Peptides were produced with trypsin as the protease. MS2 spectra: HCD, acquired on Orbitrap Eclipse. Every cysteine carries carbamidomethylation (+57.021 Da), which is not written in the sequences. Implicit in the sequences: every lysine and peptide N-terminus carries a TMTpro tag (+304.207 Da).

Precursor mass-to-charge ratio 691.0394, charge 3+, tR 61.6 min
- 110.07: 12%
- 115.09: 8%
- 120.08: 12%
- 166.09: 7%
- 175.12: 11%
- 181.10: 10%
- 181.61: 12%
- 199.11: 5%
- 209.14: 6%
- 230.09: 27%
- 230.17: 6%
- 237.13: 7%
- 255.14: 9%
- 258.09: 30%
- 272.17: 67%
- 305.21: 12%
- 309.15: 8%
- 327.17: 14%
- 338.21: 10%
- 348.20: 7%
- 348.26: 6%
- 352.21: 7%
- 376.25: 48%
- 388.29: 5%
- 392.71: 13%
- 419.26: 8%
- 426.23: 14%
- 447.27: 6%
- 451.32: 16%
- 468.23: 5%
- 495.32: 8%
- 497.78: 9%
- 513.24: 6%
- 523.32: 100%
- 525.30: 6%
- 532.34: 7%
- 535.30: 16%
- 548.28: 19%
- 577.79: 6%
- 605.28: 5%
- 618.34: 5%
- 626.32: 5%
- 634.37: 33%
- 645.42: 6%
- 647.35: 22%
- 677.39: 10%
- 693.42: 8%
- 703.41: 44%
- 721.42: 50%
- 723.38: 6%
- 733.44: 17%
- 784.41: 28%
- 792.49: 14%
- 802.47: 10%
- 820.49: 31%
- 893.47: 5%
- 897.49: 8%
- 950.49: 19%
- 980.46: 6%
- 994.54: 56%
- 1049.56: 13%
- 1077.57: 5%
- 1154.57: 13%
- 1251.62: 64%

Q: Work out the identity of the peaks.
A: 175.12 = y1 +R | 272.17 = y2 +P | 548.28 = y4 +FE | 647.35 = y5 +V | 784.41 = y6 +H | 392.71 = y6²⁺ | 897.49 = y7 +L | 994.54 = y8 +P | 497.78 = y8²⁺ | 1154.57 = y9 +C | 577.79 = y9²⁺ | 1251.62 = y10 +P | 626.32 = y10²⁺ | 376.25 = b1 +A | 523.32 = b2 +F | 721.42 = b4 +PT | 820.49 = b5 +V | 1077.57 = b7 +PC | 255.14 = y2-NH3 | 703.41 = b4-H2O | 802.47 = b5-H2O | 348.26 = a1 | 495.32 = a2 | 693.42 = a4 | 792.49 = a5 | 181.10 = internal PT-H2O | 199.11 = internal PT | 209.14 = internal HV-CO | 230.09 = internal PC-CO | 237.13 = internal HV | 258.09 = internal PC | 348.20 = internal PLH | 447.27 = internal PLHV | 468.23 = internal PCPL | 513.24 = internal HVFE | 605.28 = internal PCPLH | 723.38 = internal PLHVFE | 110.07 = imm H | 120.08 = imm F | 305.21 = cleaved tag

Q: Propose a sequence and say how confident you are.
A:
  AFPTVPCPLHVFEPR - 99%

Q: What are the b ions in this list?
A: b1, b2, b4, b5 and b7.

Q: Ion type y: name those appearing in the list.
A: y1, y2, y4, y5, y6, y7, y8, y9 and y10.

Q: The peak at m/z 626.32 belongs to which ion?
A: That peak, m/z 626.32, is y10²⁺: the last 10 residues (PCPLHVFEPR), charge 2+.